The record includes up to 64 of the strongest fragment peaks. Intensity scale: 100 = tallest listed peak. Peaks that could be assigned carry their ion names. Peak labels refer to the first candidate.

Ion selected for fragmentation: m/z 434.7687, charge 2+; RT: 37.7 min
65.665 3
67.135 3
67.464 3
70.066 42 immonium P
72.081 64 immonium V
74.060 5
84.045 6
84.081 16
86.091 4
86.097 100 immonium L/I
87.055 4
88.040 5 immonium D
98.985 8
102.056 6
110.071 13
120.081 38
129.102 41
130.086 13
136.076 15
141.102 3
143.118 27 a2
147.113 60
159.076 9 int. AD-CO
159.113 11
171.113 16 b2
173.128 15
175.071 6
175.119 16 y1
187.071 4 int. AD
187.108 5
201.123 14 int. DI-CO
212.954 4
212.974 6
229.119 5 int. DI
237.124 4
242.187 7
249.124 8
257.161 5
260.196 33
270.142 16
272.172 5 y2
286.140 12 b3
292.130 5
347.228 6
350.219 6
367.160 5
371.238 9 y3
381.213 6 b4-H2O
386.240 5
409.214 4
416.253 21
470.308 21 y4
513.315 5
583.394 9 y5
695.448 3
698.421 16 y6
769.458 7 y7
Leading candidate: VADIVVPR
Conf.: 0.90
Molecular formula: C39H69N11O11; Calculated monoisotopic mass: 867.5178 Da; Share of listed intensity explained: 48%; Bond coverage: 7 of 7; Protein match: Uridine-cytidine kinase (UCKL1, A0AAA9RXF8); Species: Bos taurus; Precursor neutral mass: 867.523 Da

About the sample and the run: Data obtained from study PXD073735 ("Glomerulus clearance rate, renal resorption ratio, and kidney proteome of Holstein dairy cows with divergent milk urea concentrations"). The sample is from Bos taurus. Experimental condition: strain: German Holstein; material: kidney cortex and medulla; medium: total mixed ration, 15% crude protein. The enzyme used for digestion was trypsin. Instrument for these spectra: Q Exactive HF.